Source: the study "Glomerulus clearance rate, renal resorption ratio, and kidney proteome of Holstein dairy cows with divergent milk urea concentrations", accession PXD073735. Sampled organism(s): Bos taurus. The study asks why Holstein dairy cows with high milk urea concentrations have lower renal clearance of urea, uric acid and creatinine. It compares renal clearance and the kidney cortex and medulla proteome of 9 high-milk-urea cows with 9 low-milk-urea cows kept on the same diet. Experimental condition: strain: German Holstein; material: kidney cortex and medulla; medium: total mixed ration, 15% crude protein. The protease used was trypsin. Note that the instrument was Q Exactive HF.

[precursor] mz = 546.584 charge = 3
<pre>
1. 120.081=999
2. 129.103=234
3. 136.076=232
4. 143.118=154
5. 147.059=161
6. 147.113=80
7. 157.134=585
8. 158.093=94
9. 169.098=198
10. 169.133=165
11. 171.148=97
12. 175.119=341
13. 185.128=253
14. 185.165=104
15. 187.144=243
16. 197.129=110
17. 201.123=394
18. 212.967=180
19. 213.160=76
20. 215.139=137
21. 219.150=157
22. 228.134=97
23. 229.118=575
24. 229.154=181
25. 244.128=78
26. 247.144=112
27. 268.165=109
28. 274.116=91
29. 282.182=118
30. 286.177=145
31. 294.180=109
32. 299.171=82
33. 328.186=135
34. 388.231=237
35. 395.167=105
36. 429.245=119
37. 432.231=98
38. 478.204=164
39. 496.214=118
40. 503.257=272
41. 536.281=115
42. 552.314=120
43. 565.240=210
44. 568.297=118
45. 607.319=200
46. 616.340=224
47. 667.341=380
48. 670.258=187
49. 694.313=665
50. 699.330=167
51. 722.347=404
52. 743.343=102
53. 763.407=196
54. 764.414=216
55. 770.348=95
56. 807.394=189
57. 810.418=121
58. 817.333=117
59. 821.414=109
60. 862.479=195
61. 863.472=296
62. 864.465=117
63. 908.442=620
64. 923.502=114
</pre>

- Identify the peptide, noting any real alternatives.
  1) HDAATC(+71.04)FVDAGNAFK	high

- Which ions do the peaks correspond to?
  147.113  y1
294.180  y2
536.281  y5
607.319  y6
722.347  y7
821.414  y8
395.167  b4
496.214  b5
670.258  b6
817.333  b7
129.103  y1-H2O
478.204  b5-H2O
244.128  internal AAT
120.081  immonium F

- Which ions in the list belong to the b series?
  b4, b5, b6 and b7.

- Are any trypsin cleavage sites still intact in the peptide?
  There are none.